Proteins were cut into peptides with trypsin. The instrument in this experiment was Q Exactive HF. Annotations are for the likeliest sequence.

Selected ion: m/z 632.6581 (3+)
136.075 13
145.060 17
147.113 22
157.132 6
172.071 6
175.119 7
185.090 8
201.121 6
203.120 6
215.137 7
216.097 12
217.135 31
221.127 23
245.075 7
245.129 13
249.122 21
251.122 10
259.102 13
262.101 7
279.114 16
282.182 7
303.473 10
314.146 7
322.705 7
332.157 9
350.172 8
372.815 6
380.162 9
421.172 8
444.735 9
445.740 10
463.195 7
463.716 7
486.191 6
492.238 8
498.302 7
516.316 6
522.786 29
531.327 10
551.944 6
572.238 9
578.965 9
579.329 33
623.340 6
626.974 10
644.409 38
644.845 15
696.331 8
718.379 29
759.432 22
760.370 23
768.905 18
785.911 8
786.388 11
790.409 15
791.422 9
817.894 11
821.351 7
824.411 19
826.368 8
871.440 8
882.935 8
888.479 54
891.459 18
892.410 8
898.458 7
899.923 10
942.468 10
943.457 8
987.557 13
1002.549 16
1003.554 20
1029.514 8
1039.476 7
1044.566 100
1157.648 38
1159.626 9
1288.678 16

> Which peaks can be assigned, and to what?
b2 = 145.06; y1 = 147.11; int. GN = 172.07; int. NT = 216.10; int. MI-CO = 217.14; int. TF-CO = 221.13; int. ED = 245.08; int. MI = 245.13; int. TF = 249.12; int. FM-CO = 251.12; b3 = 259.10; int. FM = 279.11; y5++ = 322.71; int. TTF-H2O = 332.16; int. TTF = 350.17; int. TFM = 380.16; y7++ = 444.74; int. IRVE = 498.30; y9++ = 522.79; y4 = 531.33; y10++ = 579.33; parent-NH3+++ = 626.97; y5 = 644.41; y11++ = 644.85; y12++ = 718.38; y6 = 759.43; y13++ = 768.91; y7-NH3 = 871.44; y7 = 888.48; y8 = 987.56; y9 = 1044.57; y10 = 1157.65; y11 = 1288.68

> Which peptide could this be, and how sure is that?
SGNTTFMIGVEDIRVEK, probability 99%

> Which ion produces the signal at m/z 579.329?
The ion y10++ accounts for m/z 579.329: the last 10 residues (IGVEDIRVEK), charge 2+.

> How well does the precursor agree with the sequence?
The theoretical value, m/z 632.6559, yields a relative error of +3.5 ppm.